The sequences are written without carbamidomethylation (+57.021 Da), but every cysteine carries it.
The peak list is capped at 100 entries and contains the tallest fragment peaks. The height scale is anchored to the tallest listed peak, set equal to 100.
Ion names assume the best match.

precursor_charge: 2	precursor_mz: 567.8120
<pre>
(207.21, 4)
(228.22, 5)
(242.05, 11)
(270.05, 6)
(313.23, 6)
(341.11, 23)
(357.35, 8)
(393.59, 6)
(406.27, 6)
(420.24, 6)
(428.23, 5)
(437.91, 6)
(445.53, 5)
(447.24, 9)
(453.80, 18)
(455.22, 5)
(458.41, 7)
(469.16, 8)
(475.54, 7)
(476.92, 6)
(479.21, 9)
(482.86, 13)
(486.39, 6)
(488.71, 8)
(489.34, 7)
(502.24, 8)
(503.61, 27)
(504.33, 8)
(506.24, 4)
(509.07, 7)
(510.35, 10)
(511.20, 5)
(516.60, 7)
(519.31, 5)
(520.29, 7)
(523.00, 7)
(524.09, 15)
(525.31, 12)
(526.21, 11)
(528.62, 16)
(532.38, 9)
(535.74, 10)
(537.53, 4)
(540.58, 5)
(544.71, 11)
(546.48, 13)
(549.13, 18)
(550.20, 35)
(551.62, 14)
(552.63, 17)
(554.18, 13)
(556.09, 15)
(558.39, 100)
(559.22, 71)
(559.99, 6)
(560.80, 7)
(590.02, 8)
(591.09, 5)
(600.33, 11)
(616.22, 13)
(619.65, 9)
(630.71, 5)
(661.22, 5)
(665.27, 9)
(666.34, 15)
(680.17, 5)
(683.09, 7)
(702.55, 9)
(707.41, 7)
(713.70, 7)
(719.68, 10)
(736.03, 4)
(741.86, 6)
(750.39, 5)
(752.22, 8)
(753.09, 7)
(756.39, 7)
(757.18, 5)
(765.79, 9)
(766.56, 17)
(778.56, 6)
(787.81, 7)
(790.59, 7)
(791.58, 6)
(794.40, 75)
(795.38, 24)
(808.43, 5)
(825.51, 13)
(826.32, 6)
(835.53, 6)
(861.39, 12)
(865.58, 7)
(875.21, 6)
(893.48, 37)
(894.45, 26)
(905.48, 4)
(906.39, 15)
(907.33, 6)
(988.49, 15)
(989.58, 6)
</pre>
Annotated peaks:
666.34	y5
794.40	y6 +Q
893.48	y7 +V
447.24	y7++
242.05	b3 +GAI
341.11	b4 +V
825.51	b8
988.49	b9 +Y
406.27	y3-NH3
808.43	b8-NH3
313.23	a4
558.39	parent-H2O++
795.38	y6 iso1
826.32	b8 iso1
894.45	y7 iso1
Assignment: GAIVQNELYK, very high, 99%
Mods: none; Calculated mass: 1133.6081 Da; Error: +1.2 ppm; Protein: FAS1 domain-containing protein (KP509_21G040700, A0A8T2SB92); Position in protein: 144-153; Protein's organism: Ceratopteris richardii; Observed mass: 1133.609 Da; Order not shown by the fragments: G1-I3, N6-L8

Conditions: Species sampled: Ceratopteris richardii. The proteins underwent trypsin digestion. Mass spectrometer: Orbitrap Fusion. Fragment tolerance: 0.5 m/z.